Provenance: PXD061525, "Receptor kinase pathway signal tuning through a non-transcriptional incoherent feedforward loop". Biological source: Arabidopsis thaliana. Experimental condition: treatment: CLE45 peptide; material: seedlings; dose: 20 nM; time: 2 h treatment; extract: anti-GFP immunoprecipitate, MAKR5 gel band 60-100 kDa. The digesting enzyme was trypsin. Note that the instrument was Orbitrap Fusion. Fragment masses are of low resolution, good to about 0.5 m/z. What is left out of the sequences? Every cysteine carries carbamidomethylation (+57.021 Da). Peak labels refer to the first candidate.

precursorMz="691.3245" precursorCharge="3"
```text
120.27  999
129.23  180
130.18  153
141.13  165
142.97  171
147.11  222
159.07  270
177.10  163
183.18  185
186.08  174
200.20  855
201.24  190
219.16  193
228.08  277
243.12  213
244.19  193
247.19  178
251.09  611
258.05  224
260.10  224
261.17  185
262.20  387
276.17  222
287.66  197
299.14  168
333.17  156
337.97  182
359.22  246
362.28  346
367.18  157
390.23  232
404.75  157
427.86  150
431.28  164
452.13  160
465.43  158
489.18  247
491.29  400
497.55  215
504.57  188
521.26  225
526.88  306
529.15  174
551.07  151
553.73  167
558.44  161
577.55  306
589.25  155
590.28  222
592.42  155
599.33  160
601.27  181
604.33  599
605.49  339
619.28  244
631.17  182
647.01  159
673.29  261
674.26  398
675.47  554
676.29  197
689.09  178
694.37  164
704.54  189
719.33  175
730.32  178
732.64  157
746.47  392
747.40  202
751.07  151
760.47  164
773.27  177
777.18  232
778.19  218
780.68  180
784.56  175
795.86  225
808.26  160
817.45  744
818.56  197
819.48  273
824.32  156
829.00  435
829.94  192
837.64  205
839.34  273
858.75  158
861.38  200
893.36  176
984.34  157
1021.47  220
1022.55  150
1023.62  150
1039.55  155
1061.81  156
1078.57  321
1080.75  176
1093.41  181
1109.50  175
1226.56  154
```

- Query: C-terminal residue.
  K (lysine).

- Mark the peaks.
  immonium F (120.27), a2 (200.20), y8 (817.45), y5 (604.33), y6 (675.47), y4 (491.29), y7 (746.47), y3 (362.28), y11 (1078.57), b2 (228.08), b3 (359.22), y1 (147.11), y7 M+1 (747.40), y8 M+1 (818.56), y6 M+1 (676.29), b6 (719.33)

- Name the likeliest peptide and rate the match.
  NIMDMNAGFGGFAAALESQK
Probability: 0.99
Lower-ranked matches: none found

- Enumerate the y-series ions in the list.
  y1, y3, y4, y5, y6, y7, y8 and y11.

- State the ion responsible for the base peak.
  m/z 120.27 is due to immonium F, that is, the immonium ion of phenylalanine.

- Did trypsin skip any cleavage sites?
  Count: 0.

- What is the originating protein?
  Probable methyltransferase PMT2 (At1g26850, B9DFI7), residues 466 to 485.